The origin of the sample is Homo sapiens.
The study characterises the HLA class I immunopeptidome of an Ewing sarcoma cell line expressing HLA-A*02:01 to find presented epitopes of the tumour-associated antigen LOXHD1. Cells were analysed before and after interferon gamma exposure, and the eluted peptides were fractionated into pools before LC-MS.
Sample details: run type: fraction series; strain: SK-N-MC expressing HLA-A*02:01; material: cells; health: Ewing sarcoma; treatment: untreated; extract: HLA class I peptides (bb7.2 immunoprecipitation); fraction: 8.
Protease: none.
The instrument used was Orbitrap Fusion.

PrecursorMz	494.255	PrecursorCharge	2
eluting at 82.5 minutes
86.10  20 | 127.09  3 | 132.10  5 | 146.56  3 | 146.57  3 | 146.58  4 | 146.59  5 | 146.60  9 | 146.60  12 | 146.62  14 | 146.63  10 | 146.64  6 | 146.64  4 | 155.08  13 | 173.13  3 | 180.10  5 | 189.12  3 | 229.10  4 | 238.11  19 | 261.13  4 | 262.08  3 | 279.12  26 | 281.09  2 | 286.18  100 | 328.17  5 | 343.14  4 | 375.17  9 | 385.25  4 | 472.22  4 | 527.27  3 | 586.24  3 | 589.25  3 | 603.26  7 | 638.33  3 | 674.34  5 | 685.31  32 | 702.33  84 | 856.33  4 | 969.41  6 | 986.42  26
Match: LM(+15.99)NPMVPGL
ID confidence: 99%
Modifications: oxidation on M2; Share of listed intensity explained: 65%; Bonds covered: 7 of 8; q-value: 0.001; Protein match: Tyrosine--tRNA ligase, cytoplasmic (YARS1, P54577); Location: 210-218; Species: Homo sapiens; Measured neutral mass: 986.495 Da; Residues whose order the peaks leave open: L1-M2
Fragment annotation: 286.18 is y3, 702.33 is b6, 685.31 is b6-NH3, 86.10 is immonium L/I, 155.08 is int. PG, 375.17 is b3, 603.26 is b5, 132.10 is y1, 674.34 is a6, 328.17 is int. PMV, 385.25 is y4, 343.14 is int. NPM, 229.10 is int. PM, 472.22 is b4, 261.13 is b2, 127.09 is int. PG-CO, 586.24 is b5-NH3, 638.33 is b6-CH4SO, 189.12 is y2, 262.08 is int. M(+15.99)N